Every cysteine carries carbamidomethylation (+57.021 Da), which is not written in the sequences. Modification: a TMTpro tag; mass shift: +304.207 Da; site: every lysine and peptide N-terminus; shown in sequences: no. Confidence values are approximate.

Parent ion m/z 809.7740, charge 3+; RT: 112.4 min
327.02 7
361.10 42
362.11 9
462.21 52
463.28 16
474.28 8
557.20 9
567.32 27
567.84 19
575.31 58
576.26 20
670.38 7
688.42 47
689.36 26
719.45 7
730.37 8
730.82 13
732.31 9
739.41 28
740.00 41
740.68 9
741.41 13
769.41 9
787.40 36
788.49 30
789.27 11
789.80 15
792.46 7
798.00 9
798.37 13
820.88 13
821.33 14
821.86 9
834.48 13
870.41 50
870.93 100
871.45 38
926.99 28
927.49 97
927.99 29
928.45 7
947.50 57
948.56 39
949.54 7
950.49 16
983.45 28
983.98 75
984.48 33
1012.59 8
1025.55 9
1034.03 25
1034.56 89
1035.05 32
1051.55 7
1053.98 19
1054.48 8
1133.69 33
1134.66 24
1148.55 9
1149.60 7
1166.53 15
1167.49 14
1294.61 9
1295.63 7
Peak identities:
361.10  y(3)
362.11  y(3) iso1
462.21  y(4)
463.28  y(4) iso1
474.28  b(6)²⁺
557.20  y(5)-H2O
567.32  b(7)²⁺
575.31  y(5)
576.26  y(5) iso1
670.38  y(6)-H2O
688.42  y(6)
689.36  y(6) iso1
719.45  b(4)
730.37  b(10)-H2O²⁺
739.41  b(10)²⁺
769.41  y(7)-H2O
787.40  y(7)
820.88  b(11)²⁺
834.48  b(5)
870.93  b(12)²⁺
927.49  b(13)²⁺
947.50  b(6)
948.56  b(6) iso1
950.49  y(8)
983.98  b(14)²⁺
1034.56  b(15)²⁺
1051.55  y(9)
1133.69  b(7)
1134.66  b(7) iso1
1148.55  y(10)-H2O
1166.53  y(10)
1294.61  y(11)
1295.63  y(11) iso1
Assignment: LSTLDLWQDTYVLLTGER, probability 99%
Chemical formula: C104[13C]7H176N24[15N]2O34 | Theoretical neutral mass: 2426.3018 Da | Error: -0.7 ppm | Explained intensity: 64% | From protein: Monooxygenase (KY5_6676, A0A291QJQ1) | Taxon: Streptomyces formicae | Precursor neutral mass: 2426.300 Da

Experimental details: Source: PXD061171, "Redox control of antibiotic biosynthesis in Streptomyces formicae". The sample was prepared from Streptomyces formicae. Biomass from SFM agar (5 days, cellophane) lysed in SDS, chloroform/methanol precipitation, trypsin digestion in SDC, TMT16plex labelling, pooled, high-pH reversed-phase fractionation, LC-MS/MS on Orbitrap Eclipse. Recorded for this sample: material: whole-cell biomass; medium: SFM agar; time: 5 days growth. Peptides were produced with trypsin as the protease. Tandem mass spectra were obtained on Orbitrap Eclipse by means of CID fragmentation. The fragment scans are low resolution (about ±0.5 m/z).